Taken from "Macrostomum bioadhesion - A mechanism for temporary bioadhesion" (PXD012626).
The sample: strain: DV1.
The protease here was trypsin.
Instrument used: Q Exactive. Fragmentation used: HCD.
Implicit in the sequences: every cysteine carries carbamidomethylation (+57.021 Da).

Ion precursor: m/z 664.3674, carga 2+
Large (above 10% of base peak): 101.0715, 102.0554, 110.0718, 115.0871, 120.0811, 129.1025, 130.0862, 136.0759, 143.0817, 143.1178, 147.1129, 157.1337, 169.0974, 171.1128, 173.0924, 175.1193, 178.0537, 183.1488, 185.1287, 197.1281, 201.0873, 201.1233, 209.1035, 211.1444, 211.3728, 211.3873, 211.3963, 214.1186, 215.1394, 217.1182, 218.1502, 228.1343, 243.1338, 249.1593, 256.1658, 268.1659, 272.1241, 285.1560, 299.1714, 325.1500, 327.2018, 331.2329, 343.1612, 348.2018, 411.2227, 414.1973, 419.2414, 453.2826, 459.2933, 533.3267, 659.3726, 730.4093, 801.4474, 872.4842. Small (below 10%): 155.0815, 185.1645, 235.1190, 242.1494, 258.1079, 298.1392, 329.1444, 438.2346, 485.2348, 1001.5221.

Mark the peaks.
147.1129 y1 | 218.1502 y2 | 331.2329 y3 | 459.2933 y4 | 659.3726 y6 | 730.4093 y7 | 801.4474 y8 | 872.4842 y9 | 1001.5221 y10 | 185.1287 b2 | 256.1658 b3 | 327.2018 b4 | 129.1025 y1-H2O | 130.0862 y1-NH3 | 201.1233 y2-NH3 | 438.2346 b5-H2O | 157.1337 a2 | 214.1186 int. AAA | 272.1241 int. AAE | 285.1560 int. AAAA | 329.1444 int. AEQ | 343.1612 int. AAAE | 101.0715 imm(Q) | 102.0554 imm(E)

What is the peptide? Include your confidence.
LAAAEAAAAEQLAK
Probability correct: 0.99

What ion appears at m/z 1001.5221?
m/z 1001.5221 is labelled y10, which refers to the last 10 residues (EAAAAEQLAK), charge 1+.

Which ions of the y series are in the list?
y1, y2, y3, y4, y6, y7, y8, y9 and y10.

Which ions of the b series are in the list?
b2, b3 and b4.

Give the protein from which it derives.
CAP-Gly domain-containing protein (A0A1I8GB84), residues 515 to 528; number of other genes with the same peptide: 4.